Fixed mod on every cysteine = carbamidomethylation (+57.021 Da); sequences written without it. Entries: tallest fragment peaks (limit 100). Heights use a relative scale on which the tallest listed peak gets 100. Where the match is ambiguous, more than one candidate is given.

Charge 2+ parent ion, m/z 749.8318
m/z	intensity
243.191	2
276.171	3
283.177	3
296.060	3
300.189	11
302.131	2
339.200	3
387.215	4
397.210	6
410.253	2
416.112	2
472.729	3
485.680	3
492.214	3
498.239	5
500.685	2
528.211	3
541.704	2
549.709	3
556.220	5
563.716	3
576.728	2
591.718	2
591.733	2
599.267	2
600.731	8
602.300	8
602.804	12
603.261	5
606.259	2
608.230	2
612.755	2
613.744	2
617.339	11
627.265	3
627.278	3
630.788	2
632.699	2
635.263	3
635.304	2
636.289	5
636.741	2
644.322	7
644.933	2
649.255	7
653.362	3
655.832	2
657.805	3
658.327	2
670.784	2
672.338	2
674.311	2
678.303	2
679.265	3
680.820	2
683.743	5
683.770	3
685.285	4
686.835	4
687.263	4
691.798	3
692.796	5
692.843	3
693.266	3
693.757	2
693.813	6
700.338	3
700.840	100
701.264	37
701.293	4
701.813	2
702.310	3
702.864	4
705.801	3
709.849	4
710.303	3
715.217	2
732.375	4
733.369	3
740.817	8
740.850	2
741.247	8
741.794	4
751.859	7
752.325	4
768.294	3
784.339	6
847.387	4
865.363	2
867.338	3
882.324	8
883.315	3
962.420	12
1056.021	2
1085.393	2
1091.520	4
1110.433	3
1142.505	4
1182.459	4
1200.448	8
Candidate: GGT[+79.9663]LKDDDWGNIK, probability 0.99
PTMs: phosphorylation on T3
Calculated mass: 1497.6501 Da
Mass error: -0.7 ppm
Share of listed intensity explained: 35%
Bond coverage: 5 of 12
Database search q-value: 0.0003
Source protein: Ubiquitin carboxyl-terminal hydrolase 14 (USP14, P54578)
Protein positions: 50-62
Species: Homo sapiens
Peak identities:
y5	617.34
y6	732.38
y7	847.39
y8	962.42
y10(2+)	602.30
b3	296.06
b8	882.32
y12-H3PO4(2+)	672.34
b8-H3PO4	784.34
prec-H3PO4(2+)	700.84
prec-H2O(2+)	740.82
y10(2+) M+1	602.80

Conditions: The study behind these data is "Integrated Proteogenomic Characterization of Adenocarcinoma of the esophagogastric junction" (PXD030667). Species sampled: Homo sapiens. Peptides were generated by digestion with trypsin. Spectrometer: autoflex.